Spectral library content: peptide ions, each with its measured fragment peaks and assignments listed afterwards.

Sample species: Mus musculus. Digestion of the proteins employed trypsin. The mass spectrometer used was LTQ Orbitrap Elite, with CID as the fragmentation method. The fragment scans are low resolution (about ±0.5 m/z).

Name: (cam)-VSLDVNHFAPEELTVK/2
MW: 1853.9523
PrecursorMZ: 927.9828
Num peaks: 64
472.41 11 b4
552.40 15
572.41 19 y5-NH3
680.46 13
691.45 12
748.24 14
797.76 17
803.48 10
806.58 28 y14^2
811.90 26
815.48 31 y7
816.58 16 y7 13C
820.87 18
822.51 13 b7
823.68 13
836.39 13
840.28 10
850.27 33 y15^2
861.59 14
868.46 13
874.99 19
882.01 13
883.73 18
884.68 12
886.65 31 y8
888.17 26
892.58 17
897.78 11
901.77 57
904.72 18
905.89 11
906.68 14
907.40 12
909.42 15
910.64 45
912.17 14
913.14 14
916.70 17
919.37 10 p-H2O^2
961.79 45
969.64 18 b8
975.59 12
989.94 10
998.65 17
1011.41 29
1033.70 26 y9
1034.78 14 y9 13C
1040.65 44 b9
1041.67 24 b9 13C
1046.67 16
1067.63 11
1122.56 12
1126.39 12
1132.64 12
1143.74 100
1144.73 27
1170.76 16 y10
1212.12 12
1253.88 14
1262.83 10
1266.69 11 b11
1284.80 17 y11
1285.75 12 y11 13C
1640.49 16
Confidence in the match: 85%